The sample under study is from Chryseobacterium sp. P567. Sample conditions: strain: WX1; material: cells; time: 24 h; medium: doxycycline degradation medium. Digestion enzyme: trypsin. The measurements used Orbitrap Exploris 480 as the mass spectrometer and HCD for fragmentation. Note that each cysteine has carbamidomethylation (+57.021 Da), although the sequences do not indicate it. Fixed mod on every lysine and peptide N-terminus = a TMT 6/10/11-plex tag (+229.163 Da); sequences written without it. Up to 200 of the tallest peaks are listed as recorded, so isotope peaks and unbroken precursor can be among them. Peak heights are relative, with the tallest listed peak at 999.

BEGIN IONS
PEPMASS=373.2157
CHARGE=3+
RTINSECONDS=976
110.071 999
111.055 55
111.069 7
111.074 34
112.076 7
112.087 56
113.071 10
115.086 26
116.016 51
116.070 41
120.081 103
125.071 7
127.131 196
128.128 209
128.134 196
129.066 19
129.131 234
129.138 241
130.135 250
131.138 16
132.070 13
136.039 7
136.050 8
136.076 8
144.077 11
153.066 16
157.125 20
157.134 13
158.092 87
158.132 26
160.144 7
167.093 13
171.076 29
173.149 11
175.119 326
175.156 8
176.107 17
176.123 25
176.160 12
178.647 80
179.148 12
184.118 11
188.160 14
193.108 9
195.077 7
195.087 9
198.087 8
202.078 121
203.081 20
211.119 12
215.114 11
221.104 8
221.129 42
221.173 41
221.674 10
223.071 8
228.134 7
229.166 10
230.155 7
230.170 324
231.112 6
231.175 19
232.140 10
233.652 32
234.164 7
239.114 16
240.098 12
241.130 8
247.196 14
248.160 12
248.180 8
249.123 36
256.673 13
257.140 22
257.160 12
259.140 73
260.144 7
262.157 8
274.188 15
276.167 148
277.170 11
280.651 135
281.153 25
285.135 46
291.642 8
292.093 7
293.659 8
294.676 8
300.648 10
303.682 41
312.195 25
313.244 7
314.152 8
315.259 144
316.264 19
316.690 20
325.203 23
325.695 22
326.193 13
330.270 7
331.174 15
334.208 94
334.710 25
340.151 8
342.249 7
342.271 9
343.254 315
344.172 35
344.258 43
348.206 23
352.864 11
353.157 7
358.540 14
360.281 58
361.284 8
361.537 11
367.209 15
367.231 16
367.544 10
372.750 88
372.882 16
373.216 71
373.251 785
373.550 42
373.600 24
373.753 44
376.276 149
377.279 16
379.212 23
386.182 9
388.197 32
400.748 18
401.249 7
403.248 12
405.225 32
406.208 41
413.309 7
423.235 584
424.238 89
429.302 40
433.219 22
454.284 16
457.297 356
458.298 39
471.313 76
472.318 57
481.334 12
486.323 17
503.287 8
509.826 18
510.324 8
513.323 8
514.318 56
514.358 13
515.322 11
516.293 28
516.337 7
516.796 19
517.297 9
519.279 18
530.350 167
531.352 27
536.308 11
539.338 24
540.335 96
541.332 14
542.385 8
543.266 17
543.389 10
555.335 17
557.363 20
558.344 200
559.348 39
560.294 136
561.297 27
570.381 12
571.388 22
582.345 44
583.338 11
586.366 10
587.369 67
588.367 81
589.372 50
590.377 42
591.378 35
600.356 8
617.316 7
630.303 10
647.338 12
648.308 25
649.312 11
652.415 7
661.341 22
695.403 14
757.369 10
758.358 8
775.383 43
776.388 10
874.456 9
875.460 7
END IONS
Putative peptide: INTHFTR, 99%
Modifications: only the fixed ones | Intensity explained: 65% | Bonds covered: 6 of 6 | Measured neutral mass: 1116.625 Da
Assigned peaks: {"110.07": "immonium H", "111.07": "immonium H isotope", "112.09": "immonium R-NH3", "120.08": "immonium F", "127.13": "reporter", "128.13": "reporter", "128.13": "reporter", "129.13": "reporter", "129.14": "reporter", "130.14": "reporter", "131.14": "reporter", "158.09": "y1-NH3", "175.12": "y1", "176.12": "y1 isotope", "211.12": "int TH-CO", "221.10": "int TH-H2O", "221.13": "int FT-CO", "230.17": "tag ion", "231.11": "int FT-H2O", "231.18": "tag ion isotope", "239.11": "int TH", "249.12": "int FT", "257.14": "int HF-CO", "259.14": "y2-NH3", "260.14": "y2-NH3 isotope", "276.17": "y2", "277.17": "y2 isotope", "280.65": "y4^2+", "281.15": "y4^2+ isotope", "285.14": "int HF", "315.26": "a1", "316.26": "a1 isotope", "331.17": "y5^2+", "343.25": "b1", "344.26": "b1 isotope", "348.21": "b4^2+", "353.16": "int NTH", "367.21": "prec-H2O^3+", "367.54": "prec-H2O^3+ isotope", "373.22": "prec^3+", "373.55": "prec^3+ isotope", "386.18": "int THF", "388.20": "y6^2+", "405.23": "y3-H2O", "406.21": "y3-NH3", "423.24": "y3", "424.24": "y3 isotope", "429.30": "a2", "457.30": "b2", "458.30": "b2 isotope", "530.35": "a3", "531.35": "a3 isotope", "540.34": "b3-H2O", "543.27": "y4-NH3", "558.34": "b3", "559.35": "b3 isotope", "560.29": "y4", "561.30": "y4 isotope", "661.34": "y5", "695.40": "b4", "757.37": "y6-H2O", "758.36": "y6-NH3", "775.38": "y6", "776.39": "y6 isotope"}